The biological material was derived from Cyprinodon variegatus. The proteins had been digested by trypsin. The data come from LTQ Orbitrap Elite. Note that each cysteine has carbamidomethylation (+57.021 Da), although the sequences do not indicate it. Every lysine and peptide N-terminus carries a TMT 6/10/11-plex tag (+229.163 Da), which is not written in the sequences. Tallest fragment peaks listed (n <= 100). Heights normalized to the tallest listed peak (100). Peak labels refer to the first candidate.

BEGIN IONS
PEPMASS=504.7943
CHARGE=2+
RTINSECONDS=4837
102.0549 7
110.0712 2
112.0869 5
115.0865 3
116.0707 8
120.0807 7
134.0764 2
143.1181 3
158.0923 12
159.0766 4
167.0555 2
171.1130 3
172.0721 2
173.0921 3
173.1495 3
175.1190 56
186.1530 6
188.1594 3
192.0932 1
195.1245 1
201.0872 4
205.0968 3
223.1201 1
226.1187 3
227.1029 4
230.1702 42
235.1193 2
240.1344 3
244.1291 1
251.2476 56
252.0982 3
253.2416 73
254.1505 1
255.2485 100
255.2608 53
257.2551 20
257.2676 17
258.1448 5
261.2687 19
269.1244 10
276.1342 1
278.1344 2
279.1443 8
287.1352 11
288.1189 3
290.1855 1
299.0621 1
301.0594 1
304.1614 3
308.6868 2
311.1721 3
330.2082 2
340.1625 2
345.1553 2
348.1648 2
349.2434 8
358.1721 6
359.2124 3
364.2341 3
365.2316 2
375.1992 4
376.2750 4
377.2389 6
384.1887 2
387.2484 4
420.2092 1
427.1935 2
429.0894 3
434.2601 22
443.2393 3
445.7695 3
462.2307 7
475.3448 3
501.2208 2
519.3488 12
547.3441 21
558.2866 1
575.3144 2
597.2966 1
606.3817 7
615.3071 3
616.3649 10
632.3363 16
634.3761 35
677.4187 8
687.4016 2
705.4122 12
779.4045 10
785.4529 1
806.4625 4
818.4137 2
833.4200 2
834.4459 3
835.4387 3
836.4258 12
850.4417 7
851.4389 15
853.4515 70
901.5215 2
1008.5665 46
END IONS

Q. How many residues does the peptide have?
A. Residues: 7.

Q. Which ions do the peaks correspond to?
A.
- y1+ +R, 175.12
- y2+ +E, 304.16
- y3+ +A, 375.20
- y4+ +S, 462.23
- y5+ +L, 575.31
- y6+ +G, 632.34
- b1+ +F, 377.24
- b2+ +G, 434.26
- b3+ +L, 547.34
- b4+ +S, 634.38
- b5+ +A, 705.41
- y1-NH3+, 158.09
- y2-NH3+, 287.14
- y3-NH3+, 358.17
- y5-NH3+, 558.29
- y6-NH3+, 615.31
- b4-H2O+, 616.36
- b5-H2O+, 687.40
- a1+, 349.24
- a3+, 519.35
- a4+, 606.38
- a5+, 677.42
- precursor+, 1008.57
- int. GLS-H2O, 240.13
- int. GLS, 258.14
- int. SAE, 288.12
- imm. E, 102.05
- imm. R-NH3, 112.09
- imm. F, 120.08
- whole tag, 230.17

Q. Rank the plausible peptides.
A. FGLSAER
Confidence: high

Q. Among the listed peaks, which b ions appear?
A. b1, b2, b3, b4 and b5.

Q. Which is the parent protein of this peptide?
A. Glutathione S-transferase rho (A0A3Q2E7M0), residues 182 to 188.

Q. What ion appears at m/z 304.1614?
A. The identity of the m/z 304.1614 peak is y2+: the last 2 residues (ER), charge 1+.

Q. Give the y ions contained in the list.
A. y1, y2, y3, y4, y5 and y6.